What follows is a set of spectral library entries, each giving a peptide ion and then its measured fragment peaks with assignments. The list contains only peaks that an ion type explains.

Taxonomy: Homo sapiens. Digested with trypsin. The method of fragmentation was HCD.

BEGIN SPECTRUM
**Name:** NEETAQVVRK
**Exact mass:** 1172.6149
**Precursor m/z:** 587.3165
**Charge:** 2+
|m/z (Th)|abundance|Annotation|
|-----|-----|-----|
|930.5377|100|y8+|
|244.0929|98|b2+|
|801.4941|98|y7+|
|216.0980|66|a2+|
|700.4457|59|y6+|
|629.4094|43|y5+|
|226.0826|35|b2-H2O+|
|373.1359|34|b3+|
|501.3544|33|y4+|
|303.2133|24|y2+|
|402.2796|19|y3+|
|912.5258|14|y8-H2O+|
|474.1845|11|b4+|
|227.0662|11|b2-NH3+|
|147.1127|6|y1+|
|129.1027|5|y1-H2O+|
|356.1097|5|b3-NH3+|
|527.2101|4|b5-H2O+|
|456.1757|4|b4-H2O+|
|231.0973|3|internal ET|
|259.0921|3|internal EE|
END SPECTRUM
Confidence: 0.99

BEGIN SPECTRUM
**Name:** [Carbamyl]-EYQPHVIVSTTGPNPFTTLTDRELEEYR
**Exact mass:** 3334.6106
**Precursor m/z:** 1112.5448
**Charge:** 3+
|m/z (Th)|abundance|Annotation|
|-----|-----|-----|
|1270.1364|100|y22++|
|235.1189|83|internal PH|
|1213.5935|57|y21++|
|1436.7272|56|y25++|
|1164.0587|56|y20++|
|1319.6693|46|y23++|
|338.1823|34|y2+|
|334.1877|30|internal PHV|
|698.2892|26|b5+|
|447.2705|24|internal PHVI|
|497.7509|22|y7++|
|1120.5430|22|y19++|
|292.1290|22|internal YQ|
|336.1192|21|b2+|
|1019.4955|21|y17++|
|207.1237|21|internal PH-CO|
|797.3578|21|b6+|
|173.0560|20|b1+|
|994.4942|16|y7+|
|1070.0181|15|y18++|
|1388.2004|14|y24++|
|175.1190|14|y1+|
|136.0757|14|imm(Y)|
|958.4855|14|y25+++ isotope|
|1428.2227|14|y25-NH3++|
|769.3633|13|a6+|
|991.4891|13|y16++ isotope|
|467.2256|13|y3+|
|546.3386|12|internal PHVIV|
|910.4390|12|b7+|
|237.1337|9|internal HV|
|1407.6808|9|y11-NH3+|
|464.1775|8|b3+|
|709.3530|8|y5+|
|990.9860|7|y16++|
|885.4380|7|y14++|
|958.1513|6|y25+++|
|1310.6702|6|y23-H2O++|
|1752.8380|6|y14-NH3+|
END SPECTRUM
Confidence: 0.99